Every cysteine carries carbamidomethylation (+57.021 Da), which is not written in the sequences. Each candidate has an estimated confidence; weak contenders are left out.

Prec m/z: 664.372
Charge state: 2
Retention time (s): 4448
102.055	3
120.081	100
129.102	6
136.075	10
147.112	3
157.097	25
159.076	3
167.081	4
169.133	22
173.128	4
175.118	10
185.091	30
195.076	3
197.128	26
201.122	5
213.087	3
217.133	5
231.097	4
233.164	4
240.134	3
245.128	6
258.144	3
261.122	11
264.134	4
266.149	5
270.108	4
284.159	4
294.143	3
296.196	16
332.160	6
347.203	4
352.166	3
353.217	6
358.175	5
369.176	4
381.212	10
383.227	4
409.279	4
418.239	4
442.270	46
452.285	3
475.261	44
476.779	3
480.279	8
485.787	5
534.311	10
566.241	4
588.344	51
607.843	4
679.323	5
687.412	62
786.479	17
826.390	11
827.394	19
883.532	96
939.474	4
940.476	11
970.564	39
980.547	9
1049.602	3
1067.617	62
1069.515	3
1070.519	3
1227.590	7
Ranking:
  [Acetyl]-AFPSPVVIGATAR	secure
Chemical formula: C61H98N16O17 | Calculated monoisotopic mass: 1326.7296 Da | Matched intensity: 83% | Cleavages seen: 11 of 12 | Source protein: palmitoyl-protein hydrolase (LOC116296198, A0A6P8HUF7)
Labelled peaks: 175.118 y1 +R | 347.203 y3 +TA | 418.239 y4 +A | 475.261 y5 +G | 588.344 y6 +I | 687.412 y7 +V | 786.479 y8 +V | 883.532 y9 +P | 442.270 y9(2+) | 970.564 y10 +S | 485.787 y10(2+) | 1067.617 y11 +P | 534.311 y11(2+) | 607.843 y12(2+) +F | 261.122 b2 +[Acetyl]-AF | 358.175 b3 +P | 476.779 y10-H2O(2+) | 1049.602 y11-H2O | 157.097 int(PS-CO) | 167.081 int(PS-H2O) | 169.133 int(PV-CO) | 185.091 int(PS) | 197.128 int(PV) | 217.133 int(FP-CO) | 245.128 int(FP) | 266.149 int(SPV-H2O) | 284.159 int(SPV) | 296.196 int(PVV) | 332.160 int(FPS) | 381.212 int(PSPV) | 383.227 int(SPVV) | 409.279 int(PVVI) | 480.279 int(PSPVV) | 120.081 Imm-F

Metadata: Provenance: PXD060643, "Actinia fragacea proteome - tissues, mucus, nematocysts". Source species: Actinia fragacea. Sample details: material: nematocysts; extract: SDT buffer protein extract, trypsin digest. Cleavage enzyme: trypsin. The experiment used Q Exactive HF as its mass spectrometer.